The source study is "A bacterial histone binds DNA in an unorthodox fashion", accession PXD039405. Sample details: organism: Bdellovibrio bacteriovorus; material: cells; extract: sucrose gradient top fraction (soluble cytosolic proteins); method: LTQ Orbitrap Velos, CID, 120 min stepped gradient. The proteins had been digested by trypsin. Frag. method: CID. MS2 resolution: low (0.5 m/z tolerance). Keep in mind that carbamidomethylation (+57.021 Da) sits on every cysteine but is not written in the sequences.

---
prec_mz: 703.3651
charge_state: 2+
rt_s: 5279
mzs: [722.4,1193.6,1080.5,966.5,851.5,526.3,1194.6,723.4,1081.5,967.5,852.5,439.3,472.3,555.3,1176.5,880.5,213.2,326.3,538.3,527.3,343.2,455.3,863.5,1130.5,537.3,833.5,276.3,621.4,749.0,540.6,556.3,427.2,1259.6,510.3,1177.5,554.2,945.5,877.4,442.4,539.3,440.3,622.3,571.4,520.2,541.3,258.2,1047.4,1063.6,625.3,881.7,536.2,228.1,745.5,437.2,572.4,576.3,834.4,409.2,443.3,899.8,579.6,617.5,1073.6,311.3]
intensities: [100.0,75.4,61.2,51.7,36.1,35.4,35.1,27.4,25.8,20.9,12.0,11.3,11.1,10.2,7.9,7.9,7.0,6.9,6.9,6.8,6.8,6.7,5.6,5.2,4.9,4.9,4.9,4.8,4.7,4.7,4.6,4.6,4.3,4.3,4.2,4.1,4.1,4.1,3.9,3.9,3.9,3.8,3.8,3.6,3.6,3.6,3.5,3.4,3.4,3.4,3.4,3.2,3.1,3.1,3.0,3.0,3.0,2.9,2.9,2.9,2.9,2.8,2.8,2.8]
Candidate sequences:
- LVLNDEPVSYEK: 99%
Molecular formula: C63H100N14O22
Calculated monoisotopic mass: 1404.7137 Da
Source protein: Signal peptidase I (lepB, Q6MPJ9)
Taxon: Bdellovibrio bacteriovorus
Observed mass: 1404.716 Da
Residues the ladder does not order: L1-V2
Matched peaks:
276.3  y2
439.3  y3
526.3  y4
625.3  y5
722.4  y6
851.5  y7
966.5  y8
1080.5  y9
1193.6  y10
213.2  b2
326.3  b3
440.3  b4
555.3  b5
880.5  b8
1130.5  b10
1259.6  b11
258.2  y2-18
833.5  y7-18
1063.6  y9-17
1176.5  y10-17
537.3  b5-18
538.3  b5-17
863.5  b8-17
556.3  b5 isotope
723.4  y6 isotope
852.5  y7 isotope
1081.5  y9 isotope
1177.5  y10-17 isotope
1194.6  y10 isotope